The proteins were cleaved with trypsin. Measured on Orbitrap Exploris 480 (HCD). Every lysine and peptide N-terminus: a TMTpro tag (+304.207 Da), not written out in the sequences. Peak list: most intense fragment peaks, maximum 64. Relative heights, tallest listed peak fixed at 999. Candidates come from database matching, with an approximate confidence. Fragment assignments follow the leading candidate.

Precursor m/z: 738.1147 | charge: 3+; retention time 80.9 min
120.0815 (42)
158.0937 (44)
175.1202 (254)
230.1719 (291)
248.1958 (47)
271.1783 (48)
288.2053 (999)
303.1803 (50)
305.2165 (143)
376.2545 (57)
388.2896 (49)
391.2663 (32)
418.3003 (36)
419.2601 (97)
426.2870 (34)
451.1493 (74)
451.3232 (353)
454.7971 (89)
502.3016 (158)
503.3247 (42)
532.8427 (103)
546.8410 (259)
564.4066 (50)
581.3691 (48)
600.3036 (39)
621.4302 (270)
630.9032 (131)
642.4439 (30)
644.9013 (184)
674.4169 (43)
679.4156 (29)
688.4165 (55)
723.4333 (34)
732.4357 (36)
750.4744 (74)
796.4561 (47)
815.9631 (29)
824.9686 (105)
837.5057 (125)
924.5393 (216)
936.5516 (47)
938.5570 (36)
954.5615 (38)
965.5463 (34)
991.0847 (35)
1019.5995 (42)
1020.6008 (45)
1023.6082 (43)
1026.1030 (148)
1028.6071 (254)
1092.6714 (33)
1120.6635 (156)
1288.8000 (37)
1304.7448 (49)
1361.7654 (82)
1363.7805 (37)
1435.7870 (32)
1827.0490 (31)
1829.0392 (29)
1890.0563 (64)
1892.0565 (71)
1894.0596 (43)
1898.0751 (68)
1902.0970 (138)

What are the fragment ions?
cleaved tag 305.2165 | a1 391.2663 | b1 419.2601 | b2 2+ 426.2870 | y1 451.3232 | b3 2+ 454.7971 | b4 2+ 503.3247 | b5 2+ 546.8410 | y2 564.4066 | y3 621.4302 | b7 2+ 644.9013 | internal-KGPS 674.4169 | b8-H2O 2+ 679.4156 | b8 2+ 688.4165 | precursor-NH3 3+ 732.4357 | y4 750.4744 | b10 2+ 796.4561 | b11-H2O 2+ 815.9631 | b11 2+ 824.9686 | y5 837.5057 | y6 924.5393 | y7 1023.6082 | b5 1092.6714 | y8 1120.6635 | b7 1288.8000 | y10 1304.7448 | y11 1361.7654

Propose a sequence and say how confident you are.
NKGPSPVSSEGIK
Posterior probability: 0.99

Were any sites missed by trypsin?
1, on the C-terminal side of K2.

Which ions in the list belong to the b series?
b1, b2, b3, b4, b5, b7, b8, b10 and b11.

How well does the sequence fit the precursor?
m/z (calc) = 738.1088; error = +8.0 ppm.

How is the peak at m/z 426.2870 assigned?
For m/z 426.2870, the assignment is b2 2+: the first 2 residues (NK), charge 2+.